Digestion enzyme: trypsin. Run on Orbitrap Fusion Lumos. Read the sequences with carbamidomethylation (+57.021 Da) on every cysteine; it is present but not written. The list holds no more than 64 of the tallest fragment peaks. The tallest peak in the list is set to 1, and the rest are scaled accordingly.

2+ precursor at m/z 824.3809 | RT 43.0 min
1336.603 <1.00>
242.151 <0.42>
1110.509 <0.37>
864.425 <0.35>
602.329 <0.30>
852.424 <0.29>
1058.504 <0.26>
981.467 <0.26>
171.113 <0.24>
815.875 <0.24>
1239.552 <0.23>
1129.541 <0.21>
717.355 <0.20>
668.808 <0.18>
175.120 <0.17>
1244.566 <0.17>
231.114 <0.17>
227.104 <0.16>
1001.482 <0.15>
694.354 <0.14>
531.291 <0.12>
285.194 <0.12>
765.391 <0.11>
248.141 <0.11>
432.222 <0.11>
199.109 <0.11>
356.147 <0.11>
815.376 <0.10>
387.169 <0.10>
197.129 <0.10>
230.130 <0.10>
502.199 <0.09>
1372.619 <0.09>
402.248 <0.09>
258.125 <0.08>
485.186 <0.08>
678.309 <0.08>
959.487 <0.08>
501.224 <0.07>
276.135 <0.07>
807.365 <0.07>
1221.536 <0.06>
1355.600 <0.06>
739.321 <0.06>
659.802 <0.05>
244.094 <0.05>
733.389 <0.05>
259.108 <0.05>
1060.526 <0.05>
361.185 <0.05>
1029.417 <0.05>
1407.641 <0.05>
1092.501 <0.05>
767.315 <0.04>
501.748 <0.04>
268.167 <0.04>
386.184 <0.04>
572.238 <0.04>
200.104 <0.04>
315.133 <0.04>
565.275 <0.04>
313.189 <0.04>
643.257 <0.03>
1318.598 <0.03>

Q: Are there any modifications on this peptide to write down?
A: No, none.

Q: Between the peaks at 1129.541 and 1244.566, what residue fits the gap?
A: Gap of 115.025 observed, consistent with residue mass 115.027 for aspartate (D).

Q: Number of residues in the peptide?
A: Length: 14 residues.

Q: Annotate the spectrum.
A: 175.120 [y1] | 244.094 [int(DAG)] | 248.141 [a2] | 258.125 [b2-H2O] | 259.108 [b2-NH3] | 276.135 [b2] | 315.133 [int(QDA)] | 386.184 [b3-H2O] | 387.169 [b3-NH3] | 402.248 [y3] | 502.199 [b4-NH3] | 531.291 [y4] | 565.275 [y10++] | 602.329 [y5] | 678.309 [y12-NH3++] | 717.355 [y6] | 767.315 [b7-NH3] | 815.376 [precursor-H2O++] | 815.875 [precursor-NH3++] | 864.425 [y7] | 1001.482 [y8] | 1029.417 [b9-NH3] | 1058.504 [y9] | 1129.541 [y10] | 1244.566 [y11] | 1355.600 [y12-NH3] | 1372.619 [y12]

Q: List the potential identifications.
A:
#1 QFQDAGHFDAENIR (confidence 0.99)
Probable second peptide in the scan: LGAAPEEESAYVAGER/2 at m/z 824.90, with 171.113 [b2] | 242.151 [b3] | 313.189 [b4] | 361.185 [y3] | 432.222 [y4] | 694.354 [y6] | 765.391 [y7] | 852.424 [y8] | 981.467 [y9] | 1110.509 [y10] | 1239.552 [y11] | 1336.603 [y12] | 1407.641 [y13]